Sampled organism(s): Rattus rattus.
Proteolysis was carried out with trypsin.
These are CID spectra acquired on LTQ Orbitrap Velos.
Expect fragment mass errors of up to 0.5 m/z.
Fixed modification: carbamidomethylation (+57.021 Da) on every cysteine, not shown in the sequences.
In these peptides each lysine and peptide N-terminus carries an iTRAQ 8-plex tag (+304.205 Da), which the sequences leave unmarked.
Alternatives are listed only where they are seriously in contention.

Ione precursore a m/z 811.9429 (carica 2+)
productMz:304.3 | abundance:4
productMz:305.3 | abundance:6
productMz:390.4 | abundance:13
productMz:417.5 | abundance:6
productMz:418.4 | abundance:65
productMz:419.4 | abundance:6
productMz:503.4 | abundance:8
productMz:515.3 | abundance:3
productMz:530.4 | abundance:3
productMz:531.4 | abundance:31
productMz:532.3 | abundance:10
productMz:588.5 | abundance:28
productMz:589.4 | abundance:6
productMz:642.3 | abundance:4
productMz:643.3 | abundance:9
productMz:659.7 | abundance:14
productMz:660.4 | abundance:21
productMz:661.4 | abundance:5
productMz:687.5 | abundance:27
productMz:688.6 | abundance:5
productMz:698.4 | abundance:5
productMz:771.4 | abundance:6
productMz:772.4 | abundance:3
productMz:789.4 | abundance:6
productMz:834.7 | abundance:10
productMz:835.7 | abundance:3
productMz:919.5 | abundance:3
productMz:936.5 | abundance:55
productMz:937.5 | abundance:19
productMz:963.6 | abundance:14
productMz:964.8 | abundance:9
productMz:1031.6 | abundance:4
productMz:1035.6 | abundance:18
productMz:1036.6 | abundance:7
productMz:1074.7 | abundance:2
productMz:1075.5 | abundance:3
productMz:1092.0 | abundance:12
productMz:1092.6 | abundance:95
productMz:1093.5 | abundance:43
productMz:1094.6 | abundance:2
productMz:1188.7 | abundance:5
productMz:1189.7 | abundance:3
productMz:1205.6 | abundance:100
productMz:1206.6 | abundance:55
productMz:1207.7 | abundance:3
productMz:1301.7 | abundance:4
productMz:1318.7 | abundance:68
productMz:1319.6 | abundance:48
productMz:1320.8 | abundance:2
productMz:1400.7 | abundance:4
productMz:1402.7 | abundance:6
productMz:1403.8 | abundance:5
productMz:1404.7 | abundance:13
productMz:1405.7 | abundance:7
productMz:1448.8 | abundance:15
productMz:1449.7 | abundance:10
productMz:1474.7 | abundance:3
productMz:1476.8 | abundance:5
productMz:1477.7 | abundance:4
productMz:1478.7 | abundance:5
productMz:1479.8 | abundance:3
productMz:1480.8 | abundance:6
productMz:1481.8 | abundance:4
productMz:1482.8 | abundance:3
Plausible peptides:
1. LLGVFEQNQDR | 99%
Molecular formula: C64[13C]7H115N20[15N]O22
Calculated mass: 1621.8731 Da
Cleavages seen: 8 of 10
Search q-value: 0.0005
Source protein: Diphosphoinositol polyphosphate phosphohydrolase 3-alpha (Nudt11, D3ZYH3)
Protein positions: 79-89
Neutral mass: 1621.871 Da
Assigned peaks: 532.3 y4, 660.4 y5, 789.4 y6, 936.5 y7, 1035.6 y8, 1092.6 y9, 1205.6 y10, 531.4 b2, 588.5 b3, 687.5 b4, 834.7 b5, 963.6 b6, 1448.8 b10, 515.3 y4-NH3, 642.3 y5-H2O, 643.3 y5-NH3, 771.4 y6-H2O, 919.5 y7-NH3, 1075.5 y9-NH3, 390.4 a1, 503.4 a2, 659.7 a4, 418.4 b1 or y3, 589.4 b3 isotope, 661.4 y5 isotope, 688.6 b4 isotope, 835.7 b5 isotope, 937.5 y7 isotope, 964.8 b6 isotope, 1036.6 y8 isotope, 1093.5 y9 isotope, 1206.6 y10 isotope, 1449.7 b10 isotope